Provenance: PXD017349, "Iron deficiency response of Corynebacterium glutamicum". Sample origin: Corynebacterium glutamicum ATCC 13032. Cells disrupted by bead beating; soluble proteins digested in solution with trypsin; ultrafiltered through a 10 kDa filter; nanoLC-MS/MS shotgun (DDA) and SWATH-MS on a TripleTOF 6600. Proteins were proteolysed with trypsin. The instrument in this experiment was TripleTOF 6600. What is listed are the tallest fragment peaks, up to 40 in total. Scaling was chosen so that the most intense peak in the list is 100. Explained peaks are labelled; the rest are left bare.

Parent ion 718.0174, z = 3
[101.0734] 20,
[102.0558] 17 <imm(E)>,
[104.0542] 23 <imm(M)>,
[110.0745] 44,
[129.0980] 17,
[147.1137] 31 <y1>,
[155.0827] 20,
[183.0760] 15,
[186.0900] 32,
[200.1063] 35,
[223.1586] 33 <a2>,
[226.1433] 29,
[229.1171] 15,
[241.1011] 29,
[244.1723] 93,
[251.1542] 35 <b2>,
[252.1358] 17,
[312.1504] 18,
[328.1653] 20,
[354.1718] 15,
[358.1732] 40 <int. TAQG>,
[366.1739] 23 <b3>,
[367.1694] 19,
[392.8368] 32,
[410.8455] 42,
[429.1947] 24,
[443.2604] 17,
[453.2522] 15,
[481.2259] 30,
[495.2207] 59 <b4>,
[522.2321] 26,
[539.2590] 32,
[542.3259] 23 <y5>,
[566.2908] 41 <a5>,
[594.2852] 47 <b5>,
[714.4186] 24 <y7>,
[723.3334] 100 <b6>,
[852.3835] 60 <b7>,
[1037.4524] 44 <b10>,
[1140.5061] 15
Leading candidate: HIDEVEEAGGMAQATAQGIPK
Est. probability: 0.99
Molecular formula: C90H146N26O33S | Calculated monoisotopic mass: 2151.0266 Da | Bond coverage: 10 of 20 | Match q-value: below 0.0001 | Protein: methylmalonyl-CoA mutase (Cgl1529, Q8NQA9) | Residues the ladder does not order: H1-I2, A8-G10, M11-A14, T15-A16, Q17-P20